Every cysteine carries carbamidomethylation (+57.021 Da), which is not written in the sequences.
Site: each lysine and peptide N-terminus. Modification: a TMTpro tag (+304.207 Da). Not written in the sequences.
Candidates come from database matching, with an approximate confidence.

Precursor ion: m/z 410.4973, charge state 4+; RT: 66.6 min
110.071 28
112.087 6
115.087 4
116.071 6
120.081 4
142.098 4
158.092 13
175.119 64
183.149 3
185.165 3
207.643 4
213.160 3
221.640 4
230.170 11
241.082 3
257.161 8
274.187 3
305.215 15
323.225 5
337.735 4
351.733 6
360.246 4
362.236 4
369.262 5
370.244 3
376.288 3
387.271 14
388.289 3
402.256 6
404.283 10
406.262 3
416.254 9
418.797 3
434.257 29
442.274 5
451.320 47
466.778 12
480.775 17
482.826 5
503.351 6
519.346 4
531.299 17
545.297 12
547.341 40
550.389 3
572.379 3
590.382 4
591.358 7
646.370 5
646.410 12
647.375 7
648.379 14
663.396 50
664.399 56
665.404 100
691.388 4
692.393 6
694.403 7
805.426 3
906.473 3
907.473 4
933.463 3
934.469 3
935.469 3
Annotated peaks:
451.320: y1+
550.389: y2+
351.733: b3++
416.254: b4++
480.775: b5++
545.297: b6++
112.087: immonium R-NH3
305.215: intact tag
Potential peptides:
- RQLEEEVK 90%
Elemental formula: C59[13C]14H125N15[15N]4O22
Calculated mass: 1637.9598 Da
Precursor mass error: +0.2 ppm
Matched intensity: 15%
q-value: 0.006
Protein: Myosin-7 (MYH7, P12883)
Residues: 1317-1324
Precursor neutral mass: 1637.960 Da
Stretches of unproven order: R1-L3

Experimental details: Organism of origin: Homo sapiens. Protein cleavage by trypsin. The spectra come from Orbitrap Exploris 480, and fragmentation was by HCD.